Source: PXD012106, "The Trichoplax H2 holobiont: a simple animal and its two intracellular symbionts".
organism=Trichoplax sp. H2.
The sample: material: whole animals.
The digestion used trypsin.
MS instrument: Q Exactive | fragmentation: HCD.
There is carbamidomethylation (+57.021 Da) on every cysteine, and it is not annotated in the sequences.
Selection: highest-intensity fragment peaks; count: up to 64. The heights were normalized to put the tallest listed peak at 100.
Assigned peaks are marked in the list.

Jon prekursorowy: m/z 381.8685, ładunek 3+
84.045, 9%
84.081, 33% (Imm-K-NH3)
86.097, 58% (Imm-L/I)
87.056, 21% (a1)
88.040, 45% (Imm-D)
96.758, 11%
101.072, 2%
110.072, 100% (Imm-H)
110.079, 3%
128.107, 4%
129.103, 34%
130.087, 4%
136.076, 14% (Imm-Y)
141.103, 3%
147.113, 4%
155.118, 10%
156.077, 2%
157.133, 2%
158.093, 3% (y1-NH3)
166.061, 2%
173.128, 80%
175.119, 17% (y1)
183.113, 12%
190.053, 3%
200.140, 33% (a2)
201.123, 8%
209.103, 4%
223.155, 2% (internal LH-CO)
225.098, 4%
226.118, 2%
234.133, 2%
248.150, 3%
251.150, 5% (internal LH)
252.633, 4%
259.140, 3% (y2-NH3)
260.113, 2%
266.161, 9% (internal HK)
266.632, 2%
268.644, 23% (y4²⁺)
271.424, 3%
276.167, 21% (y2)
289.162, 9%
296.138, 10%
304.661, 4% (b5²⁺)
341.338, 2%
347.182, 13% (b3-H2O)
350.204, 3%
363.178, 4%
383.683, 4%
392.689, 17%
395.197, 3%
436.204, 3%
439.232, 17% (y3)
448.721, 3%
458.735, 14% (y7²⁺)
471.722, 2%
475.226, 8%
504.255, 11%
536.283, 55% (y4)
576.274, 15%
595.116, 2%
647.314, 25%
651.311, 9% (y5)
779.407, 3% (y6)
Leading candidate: NLHKDPYTR
How sure: 99%
Mods: none; Matched intensity: 60%; Bond coverage: 7 of 8; Protein match: N-acetylgalactosamine kinase (TRIADDRAFT_51952, B3RLB9); Neutral mass: 1142.584 Da; Residues whose order the peaks leave open: N1-L2